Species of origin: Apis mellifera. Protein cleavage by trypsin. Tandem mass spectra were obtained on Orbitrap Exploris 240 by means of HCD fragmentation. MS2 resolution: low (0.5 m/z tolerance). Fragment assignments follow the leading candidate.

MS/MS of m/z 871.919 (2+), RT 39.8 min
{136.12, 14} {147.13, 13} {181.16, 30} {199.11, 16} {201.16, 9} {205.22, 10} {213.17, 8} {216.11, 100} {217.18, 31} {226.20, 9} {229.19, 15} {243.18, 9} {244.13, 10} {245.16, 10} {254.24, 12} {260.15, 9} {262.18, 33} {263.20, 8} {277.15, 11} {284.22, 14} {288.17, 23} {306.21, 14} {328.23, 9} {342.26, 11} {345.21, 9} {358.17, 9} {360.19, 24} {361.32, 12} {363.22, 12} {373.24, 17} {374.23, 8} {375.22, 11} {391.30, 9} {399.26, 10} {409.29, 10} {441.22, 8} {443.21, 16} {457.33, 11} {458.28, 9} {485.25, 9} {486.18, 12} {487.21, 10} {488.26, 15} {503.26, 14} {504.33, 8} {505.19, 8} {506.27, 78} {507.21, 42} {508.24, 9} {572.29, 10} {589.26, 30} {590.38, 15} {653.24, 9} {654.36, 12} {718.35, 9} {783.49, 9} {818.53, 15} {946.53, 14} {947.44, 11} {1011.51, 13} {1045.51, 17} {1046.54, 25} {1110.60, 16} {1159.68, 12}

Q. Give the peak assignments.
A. {"147.13": "y1", "199.11": "b2-NH3", "216.11": "b2", "244.13": "y2-H2O", "245.16": "y2-NH3", "262.18": "y2", "345.21": "b3-H2O", "363.22": "b3", "391.30": "y3-H2O", "409.29": "y3", "441.22": "y7++", "488.26": "y4-H2O", "503.26": "b5-H2O", "506.27": "y4", "653.24": "y5"}

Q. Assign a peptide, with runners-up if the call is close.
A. SQFGTIVEVEM(ox)PFDK
Chance of being right: 0.99

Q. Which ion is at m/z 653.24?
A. m/z 653.24 is due to y5, that is, the last 5 residues (MPFDK), charge 1+.

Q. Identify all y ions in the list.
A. y1, y2, y3, y4, y5 and y7.

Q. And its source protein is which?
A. RNA-binding protein squid isoform X1 (LOC408936, A0A7M7R4Y7), residues 155 to 169.

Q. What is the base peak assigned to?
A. m/z: 216.11 | Ion: b2 | Description: the first 2 residues (SQ), charge 1+